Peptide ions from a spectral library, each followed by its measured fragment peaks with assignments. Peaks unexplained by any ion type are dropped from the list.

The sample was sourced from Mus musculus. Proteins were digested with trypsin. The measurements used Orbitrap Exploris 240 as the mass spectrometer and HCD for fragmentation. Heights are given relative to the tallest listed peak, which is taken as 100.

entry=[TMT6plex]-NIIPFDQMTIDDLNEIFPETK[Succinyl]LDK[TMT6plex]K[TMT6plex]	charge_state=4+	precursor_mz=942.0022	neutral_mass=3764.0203
120.079 ... 6% "Imm-F" / 187.141 ... 7% "internal TI-CO" / 215.136 ... 4% "internal TI" / 216.094 ... 2% "internal DQ-CO" / 217.130 ... 4% "internal PF-CO" / 227.099 ... 2% "internal PE" / 230.166 ... 11% "cleaved tag" / 244.089 ... 16% "internal DQ" / 245.125 ... 4% "internal PF" / 344.139 ... 4% "internal IDD" /
344.207 ... 7% "b_1" / 357.171 ... 7% "internal LNE" / 360.150 ... 12% "internal PFD" / 367.265 ... 8% "y_2++" / 376.270 ... 7% "y_1" / 429.296 ... 7% "a_2" / 445.185 ... 2% "internal TIDD" / 457.290 ... 34% "b_2" / 472.195 ... 2% "internal DLNE" / 488.206 ... 14% "internal PFDQ" /
542.378 ... 4% "a_3" / 570.372 ... 100% "b_3" / 619.246 ... 2% "internal PFDQM" / 645.896 ... 5% "y_6++" / 710.415 ... 3% "y_7++" / 733.521 ... 10% "y_2" / 758.940 ... 32% "y_8++" / 814.488 ... 9% "b_5" / 832.473 ... 16% "y_9++" / 848.545 ... 4% "y_3" /
889.013 ... 5% "y_10++" / 929.513 ... 17% "b_6" / 953.533 ... 3% "y_11++" / 961.632 ... 4% "y_4" / 1010.554 ... 2% "y_12++" / 1011.058 ... 4% "y_12++ M+1" / 1057.569 ... 13% "b_7" / 1188.609 ... 4% "b_8" / 1189.738 ... 2% "y_5" / 1271.643 ... 3% "b_9-H2O" /
1289.662 ... 3% "b_9" / 1290.785 ... 2% "y_6" / 1516.872 ... 12% "y_8" / 1663.942 ... 4% "y_9"
//
Conf.: 90%

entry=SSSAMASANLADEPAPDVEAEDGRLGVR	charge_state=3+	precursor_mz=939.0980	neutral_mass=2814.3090
141.100 ... 9% "internal PA-CO" / 157.059 ... 11% "b_2-H2O" / 159.074 ... 16% "internal SA" / 169.095 ... 13% "internal PA" / 175.069 ... 11% "b_2" / 175.116 ... 31% "y_1" / 186.084 ... 9% "internal AN" / 200.136 ... 14% "internal NL-CO" / 203.082 ... 14% "internal AM" / 213.084 ... 23% "internal PD" /
228.131 ... 10% "internal NL" / 244.089 ... 47% "b_3-H2O" / 262.099 ... 11% "b_3" / 272.102 ... 11% "internal SAM-H2O" / 273.115 ... 12% "internal SAN" / 290.112 ... 10% "internal SAM" / 299.167 ... 10% "internal ANL" / 312.150 ... 11% "internal PDV" / 315.125 ... 52% "b_4-H2O" / 329.206 ... 15% "y_6++" /
331.203 ... 11% "y_3" / 333.135 ... 16% "b_4" / 381.171 ... 9% "internal PAPD" / 441.189 ... 8% "internal PDVE" / 444.286 ... 14% "y_4" / 446.164 ... 8% "b_5-H2O" / 486.758 ... 13% "y_9++" / 600.811 ... 79% "y_11++" / 640.377 ... 24% "y_6-NH3" / 657.405 ... 83% "y_6" /
698.337 ... 11% "y_13-NH3++" / 706.847 ... 50% "y_13++" / 742.366 ... 11% "y_14++" / 755.402 ... 9% "y_7-NH3" / 782.383 ... 10% "y_15-NH3++" / 790.891 ... 100% "y_15++" / 846.406 ... 54% "y_16-H2O++" / 855.411 ... 51% "y_16++" / 912.924 ... 14% "y_17++" / 948.442 ... 28% "y_18++" /
955.480 ... 19% "y_9-NH3" / 972.509 ... 11% "y_9" / 1062.004 ... 9% "y_20++" / 1062.505 ... 13% "y_20++ M+1" / 1084.520 ... 19% "y_10-NH3" / 1141.037 ... 16% "y_22++" / 1176.555 ... 9% "y_23++" / 1182.602 ... 11% "y_11-H2O" / 1183.591 ... 19% "y_11-NH3" / 1200.611 ... 13% "y_11" /
1394.679 ... 10% "y_13-H2O" / 1395.666 ... 27% "y_13-NH3" / 1563.755 ... 20% "y_15-NH3"
//
Conf.: 99%

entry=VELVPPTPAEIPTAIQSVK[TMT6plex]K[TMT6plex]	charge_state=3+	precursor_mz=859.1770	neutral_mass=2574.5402
141.100 ... 5% "internal PA-CO" / 167.115 ... 4% "internal PP-CO" / 169.095 ... 11% "internal PA" / 169.131 ... 4% "internal VP-CO" / 171.110 ... 9% "internal PT-CO" / 181.095 ... 4% "internal PT-H2O" / 195.110 ... 11% "internal PP" / 197.125 ... 4% "internal VP" / 199.105 ... 11% "internal PT" / 201.120 ... 17% "a_2" /
229.115 ... 92% "b_2" / 230.167 ... 17% "cleaved tag" / 243.130 ... 4% "internal EL" / 252.130 ... 13% "internal TPA-H2O" / 270.141 ... 8% "internal TPA" / 278.146 ... 5% "internal PPT-H2O" / 296.156 ... 26% "internal PPT" / 298.135 ... 40% "internal PAE" / 342.197 ... 39% "b_3" / 376.270 ... 11% "y_1" /
383.223 ... 11% "internal IPTA" / 399.182 ... 7% "internal TPAE" / 411.218 ... 13% "internal PAEI" / 464.243 ... 5% "internal PPTPA" / 496.233 ... 6% "internal PTPAE" / 524.341 ... 4% "y_5++" / 580.883 ... 6% "y_6++" / 593.284 ... 27% "internal PPTPAE" / 609.315 ... 5% "internal PTPAEI" / 616.402 ... 6% "y_7++" /
666.923 ... 5% "y_8++" / 706.444 ... 3% "y_9-H2O++" / 715.449 ... 100% "y_9++" / 733.521 ... 15% "y_2" / 771.990 ... 13% "y_10++" / 832.588 ... 6% "y_3" / 836.510 ... 6% "y_11++" / 872.029 ... 6% "y_12++" / 919.619 ... 15% "y_4" / 920.553 ... 21% "y_13++" /
971.076 ... 4% "y_14++" / 1030.650 ... 4% "y_5-NH3" / 1047.675 ... 15% "y_5" / 1068.127 ... 15% "y_16++" / 1068.629 ... 23% "y_16++ M+1" / 1160.756 ... 9% "y_6" / 1231.795 ... 6% "y_7" / 1332.839 ... 5% "y_8" / 1429.891 ... 61% "y_9" / 1542.973 ... 5% "y_10"
//
Conf.: 99%